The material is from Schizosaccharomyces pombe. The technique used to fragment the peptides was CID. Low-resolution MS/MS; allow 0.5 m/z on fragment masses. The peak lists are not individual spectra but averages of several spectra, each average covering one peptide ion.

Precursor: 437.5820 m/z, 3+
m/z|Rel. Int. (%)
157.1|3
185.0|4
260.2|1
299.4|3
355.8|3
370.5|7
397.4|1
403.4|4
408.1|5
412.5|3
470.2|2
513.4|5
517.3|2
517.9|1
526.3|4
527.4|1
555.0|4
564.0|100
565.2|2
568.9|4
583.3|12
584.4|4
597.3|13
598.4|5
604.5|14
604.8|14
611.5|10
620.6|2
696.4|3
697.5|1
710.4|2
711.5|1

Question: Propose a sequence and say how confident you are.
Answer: ALTSDILAEHLK
Conf.: very strong
Also possible: none

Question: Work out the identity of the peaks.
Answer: 597.3 = y(5) | 299.4 = y(5)²⁺ | 710.4 = y(6) +L | 355.8 = y(6)²⁺ | 412.5 = y(7)²⁺ +I | 513.4 = y(9)²⁺ +SD | 564.0 = y(10)²⁺ +T | 185.0 = b(2) +AL | 403.4 = y(7)-H2O²⁺ | 611.5 = y(11)-H2O²⁺ | 696.4 = b(7)-H2O | 157.1 = a(2) | 583.3 = b(6)-H2O or b(11)²⁺ | 598.4 = y(5) isotope | 697.5 = b(7)-H2O isotope